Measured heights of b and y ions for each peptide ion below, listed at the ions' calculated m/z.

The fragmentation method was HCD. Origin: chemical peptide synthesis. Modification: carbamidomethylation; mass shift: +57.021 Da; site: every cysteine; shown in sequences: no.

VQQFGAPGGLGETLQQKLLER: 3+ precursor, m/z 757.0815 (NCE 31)
```text
    175.119 7 = y1
    228.134 33 = b2
    304.162 3 = y2
    356.193 16 = b3
    417.246 5 = y3
    503.261 4 = b4
    530.330 4 = y4
    560.283 1 = b5
    564.840 1 = y9^2+
    631.320 3 = b6
    657.872 4 = y11^2+
    714.414 2 = y12^2+
    728.373 1 = b7
    742.925 5 = y13^2+
    771.436 4 = y14^2+
    786.483 4 = y6
    819.962 100 = y15^2+
    855.481 9 = y16^2+
    883.992 28 = y17^2+
    914.542 5 = y7
    957.526 21 = y18^2+
    1021.555 11 = y19^2+
    1027.626 3 = y8
    1128.674 4 = y9
    1257.716 2 = y10
    1314.738 7 = y11
    1427.822 2 = y12
    1541.865 1 = y14
    1638.917 4 = y15
```

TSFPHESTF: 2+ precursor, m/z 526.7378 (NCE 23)
```text
    166.086 48 = y1
    189.087 68 = b2
    267.134 13 = y2
    336.155 6 = b3
    350.158 1 = b6^2+
    354.166 2 = y3
    359.164 1 = y6^2+
    393.674 1 = b7^2+
    432.698 40 = y7^2+
    433.208 15 = b4
    444.198 8 = b8^2+
    476.214 10 = y8^2+
    483.209 3 = y4
    570.267 4 = b5
    620.267 17 = y5
    699.310 14 = b6
    717.320 86 = y6
    786.342 11 = b7
    864.389 100 = y7
    887.389 35 = b8
    951.421 17 = y8
```

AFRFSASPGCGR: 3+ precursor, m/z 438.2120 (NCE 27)
```text
    175.119 2 = y1
    196.589 1 = y3^2+
    219.113 1 = b2
    225.100 1 = y4^2+
    232.140 3 = y2
    273.626 100 = y5^2+
    305.161 2 = b5^2+
    317.142 8 = y6^2+
    340.679 2 = b6^2+
    375.214 3 = b3
    384.195 5 = b7^2+
    392.171 10 = y3
    432.722 1 = b8^2+
    449.193 55 = y4
    461.233 1 = b9^2+
    522.282 2 = b4
    546.245 95 = y5
    547.762 4 = y10^2+
    609.314 10 = b5
    621.296 3 = y11^2+
    633.277 7 = y6
    680.352 28 = b6
    704.314 1 = y7
    767.383 29 = b7
```

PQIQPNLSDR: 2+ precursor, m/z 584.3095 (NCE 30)
```text
    175.119 11 = y1
    226.119 90 = b2
    290.146 1 = y2
    339.203 30 = b3
    351.182 2 = y6^2+
    377.178 5 = y3
    467.261 20 = b4
    490.262 2 = y4
    535.783 2 = y9^2+
    604.305 4 = y5
    701.358 100 = y6
    829.416 44 = y7
    942.500 77 = y8
    993.500 2 = b9
    1070.559 9 = y9
```

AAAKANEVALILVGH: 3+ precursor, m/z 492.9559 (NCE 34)
```text
    143.081 11 = b2
    156.077 74 = y1
    213.098 100 = y2
    214.119 1 = b3
    264.150 1 = b6^2+
    269.671 3 = y5^2+
    312.167 51 = y3
    326.213 1 = y6^2+
    328.672 11 = b7^2+
    342.214 4 = b4
    378.206 7 = b8^2+
    413.251 6 = b5
    413.725 4 = b9^2+
    425.251 46 = y4
    470.267 1 = b10^2+
    527.294 6 = b6
    538.335 23 = y5
    583.351 1 = b12^2+
    632.375 1 = y12^2+
    651.419 8 = y6
    656.336 43 = b7
    667.893 1 = y13^2+
    703.412 1 = y14^2+
    722.456 8 = y7
    755.405 9 = b8
    821.524 1 = y8
    826.442 15 = b9
    939.526 5 = b10
    1052.610 1 = b11
    1135.647 1 = y11
```

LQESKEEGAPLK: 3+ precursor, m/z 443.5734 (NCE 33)
```text
    147.113 100 = y1
    242.150 36 = b2
    260.197 17 = y2
    357.250 70 = y3
    428.287 13 = y4
    436.248 19 = y8^2+
    479.764 20 = y9^2+
    485.308 38 = y5
    544.285 25 = y10^2+
    608.314 17 = y11^2+
    614.351 31 = y6
    743.393 51 = y7
    958.520 16 = y9
```

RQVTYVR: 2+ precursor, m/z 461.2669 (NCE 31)
```text
    175.119 100 = y1
    243.145 2 = b4^2+
    274.187 3 = y2
    285.167 5 = b2
    374.211 3 = b6^2+
    383.216 2 = y6^2+
    384.235 7 = b3
    437.251 6 = y3
    485.283 19 = b4
    538.298 16 = y4
    637.367 28 = y5
    648.346 65 = b5
    747.415 56 = b6
    765.425 53 = y6
```